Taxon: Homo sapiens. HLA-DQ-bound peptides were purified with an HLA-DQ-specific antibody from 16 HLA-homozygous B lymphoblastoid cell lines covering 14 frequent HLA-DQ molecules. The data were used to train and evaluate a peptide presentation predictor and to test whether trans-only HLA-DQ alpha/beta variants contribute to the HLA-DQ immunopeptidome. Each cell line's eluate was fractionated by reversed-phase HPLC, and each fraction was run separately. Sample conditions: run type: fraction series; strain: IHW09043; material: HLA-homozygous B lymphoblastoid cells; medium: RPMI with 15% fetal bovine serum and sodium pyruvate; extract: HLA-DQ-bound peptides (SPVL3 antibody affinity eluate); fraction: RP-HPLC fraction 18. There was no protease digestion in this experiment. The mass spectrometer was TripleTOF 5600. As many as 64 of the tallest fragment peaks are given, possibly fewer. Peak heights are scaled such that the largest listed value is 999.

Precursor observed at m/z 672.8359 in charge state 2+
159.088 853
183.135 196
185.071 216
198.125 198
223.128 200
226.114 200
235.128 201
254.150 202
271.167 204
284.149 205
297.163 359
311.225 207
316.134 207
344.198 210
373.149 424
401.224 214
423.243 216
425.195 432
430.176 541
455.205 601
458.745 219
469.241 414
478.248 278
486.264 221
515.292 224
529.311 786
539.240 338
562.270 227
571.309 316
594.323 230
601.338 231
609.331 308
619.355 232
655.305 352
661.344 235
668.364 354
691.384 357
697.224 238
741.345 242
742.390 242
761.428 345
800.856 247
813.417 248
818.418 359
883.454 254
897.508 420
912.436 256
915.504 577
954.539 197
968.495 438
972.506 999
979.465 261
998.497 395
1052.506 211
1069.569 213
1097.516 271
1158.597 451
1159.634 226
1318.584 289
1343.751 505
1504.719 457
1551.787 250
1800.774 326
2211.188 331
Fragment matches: 373.15 [b3]; 430.18 [b4]; 478.25 [y12-NH3²⁺]; 601.34 [y7-H2O]; 619.36 [y7]; 761.43 [y9]; 915.50 [y11]; 972.51 [y12]; 1097.52 [b12]; 1158.60 [y13]
Proposed peptides:
- DAWGPGAAKSGVGTA, probability 0.90
Elemental formula: C58H89N17O20
Monoisotopic mass: 1343.6470 Da
Mass error: +7.6 ppm
Cleavages seen: 6 of 14
Taxon: Homo sapiens
Observed mass: 1343.657 Da
Residues whose order the peaks leave open: D1-A2, P5-G6, K9-V12, G13-A15